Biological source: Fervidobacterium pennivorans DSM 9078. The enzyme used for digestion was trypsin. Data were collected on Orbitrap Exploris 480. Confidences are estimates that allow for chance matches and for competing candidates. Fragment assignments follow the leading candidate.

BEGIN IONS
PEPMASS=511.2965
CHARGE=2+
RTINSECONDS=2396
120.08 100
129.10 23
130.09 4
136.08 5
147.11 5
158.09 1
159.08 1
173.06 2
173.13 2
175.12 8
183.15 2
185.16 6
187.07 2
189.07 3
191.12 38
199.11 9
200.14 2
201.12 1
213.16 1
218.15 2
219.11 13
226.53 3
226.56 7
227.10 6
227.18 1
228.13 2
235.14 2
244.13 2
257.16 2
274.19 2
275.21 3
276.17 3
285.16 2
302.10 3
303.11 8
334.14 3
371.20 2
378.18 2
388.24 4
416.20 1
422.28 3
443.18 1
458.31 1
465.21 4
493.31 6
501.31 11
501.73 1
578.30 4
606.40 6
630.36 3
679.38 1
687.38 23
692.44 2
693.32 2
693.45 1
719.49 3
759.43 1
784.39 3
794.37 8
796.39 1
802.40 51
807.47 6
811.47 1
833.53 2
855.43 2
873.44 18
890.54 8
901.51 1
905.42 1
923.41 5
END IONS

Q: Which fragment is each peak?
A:
- 147.11: y(1) +K
- 275.21: y(2) +K
- 422.28: y(3) +F
- 493.31: y(4) +A
- 606.40: y(5) +I
- 719.49: y(6) +L
- 833.53: y(7) +N
- 890.54: y(8) +G
- 189.07: b(2) +MG
- 303.11: b(3) +N
- 416.20: b(4) +L
- 129.10: y(1)-H2O
- 130.09: y(1)-NH3
- 285.16: int(GNL)
- 120.08: Imm-F

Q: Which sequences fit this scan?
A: MGNLIAFKK (very strong, 99%)
Another precursor seems to contribute: FADGEINVR/2 at m/z 510.76, with y(1) 175.12, b(2) 219.11, y(2) 274.19, b(3) 334.14, y(4) 501.31, y(5) 630.36, y(6) 687.38, y(7) 802.40, y(8) 873.44